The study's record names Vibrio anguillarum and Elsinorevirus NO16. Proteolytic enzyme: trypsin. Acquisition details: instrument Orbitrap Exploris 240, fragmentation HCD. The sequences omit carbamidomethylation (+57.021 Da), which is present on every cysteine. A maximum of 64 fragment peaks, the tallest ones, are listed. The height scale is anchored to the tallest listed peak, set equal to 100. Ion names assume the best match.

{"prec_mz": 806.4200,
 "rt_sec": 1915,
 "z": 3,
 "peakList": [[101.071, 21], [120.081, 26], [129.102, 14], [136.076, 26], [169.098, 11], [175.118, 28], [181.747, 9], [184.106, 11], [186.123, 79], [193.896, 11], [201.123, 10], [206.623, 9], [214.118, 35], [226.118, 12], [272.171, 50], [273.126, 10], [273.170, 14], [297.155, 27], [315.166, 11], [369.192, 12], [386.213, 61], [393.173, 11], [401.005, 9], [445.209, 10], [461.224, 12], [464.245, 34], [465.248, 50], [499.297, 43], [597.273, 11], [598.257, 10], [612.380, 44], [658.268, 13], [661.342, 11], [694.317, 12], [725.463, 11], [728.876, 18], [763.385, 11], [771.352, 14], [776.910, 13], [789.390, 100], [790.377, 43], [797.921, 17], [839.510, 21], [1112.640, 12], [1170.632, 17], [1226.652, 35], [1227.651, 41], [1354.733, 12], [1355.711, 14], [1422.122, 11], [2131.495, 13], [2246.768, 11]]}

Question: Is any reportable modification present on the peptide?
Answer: None to report.

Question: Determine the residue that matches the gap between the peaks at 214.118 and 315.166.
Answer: The gap amounts to 101.048; the matching residue is threonine (T) at residue mass 101.048.

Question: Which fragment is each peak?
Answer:
| m/z | ion |
|---|---|
| 101.07 | Imm-Q |
| 136.08 | Imm-Y |
| 175.12 | y1+ |
| 186.12 | a2+ |
| 201.12 | int. VT |
| 214.12 | b2+ |
| 272.17 | y2+ |
| 297.16 | b3-H2O+ |
| 315.17 | b3+ |
| 386.21 | y3+ |
| 393.17 | int. TYQ |
| 499.30 | y4+ |
| 612.38 | y5+ |
| 725.46 | y6+ |
| 839.51 | y7+ |
| 1226.65 | y12+ |
| 1227.65 | y12+ isotope |

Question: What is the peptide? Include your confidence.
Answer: NVTYQSVTVAQGGGSENLLINPR
Probability correct: 99%
Alternatives: none in contention

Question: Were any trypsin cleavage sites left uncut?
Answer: No site was missed.